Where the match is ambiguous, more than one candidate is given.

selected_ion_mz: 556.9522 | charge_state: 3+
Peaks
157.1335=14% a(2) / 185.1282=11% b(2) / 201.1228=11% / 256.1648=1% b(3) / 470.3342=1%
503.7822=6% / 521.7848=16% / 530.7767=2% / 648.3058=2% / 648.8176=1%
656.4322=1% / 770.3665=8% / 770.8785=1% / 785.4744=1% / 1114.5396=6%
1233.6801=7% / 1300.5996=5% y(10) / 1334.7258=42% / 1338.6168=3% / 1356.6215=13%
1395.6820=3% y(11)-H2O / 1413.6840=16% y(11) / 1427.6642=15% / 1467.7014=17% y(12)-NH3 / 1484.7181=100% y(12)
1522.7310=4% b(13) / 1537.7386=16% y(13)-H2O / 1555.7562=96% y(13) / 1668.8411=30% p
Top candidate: LAALADQWQFLVQK + a calcium ion in place of two protons (+37.947 Da) (site open) [low]
Measured neutral mass: 1667.835 Da

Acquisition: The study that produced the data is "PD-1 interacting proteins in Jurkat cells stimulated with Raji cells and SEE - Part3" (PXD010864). Species of origin: Homo sapiens. The peptides come from proteins digested with trypsin. For these measurements the instrument was Orbitrap Fusion Lumos. Fragment m/z values are singly charged equivalents where a charge could be assigned, and as recorded otherwise.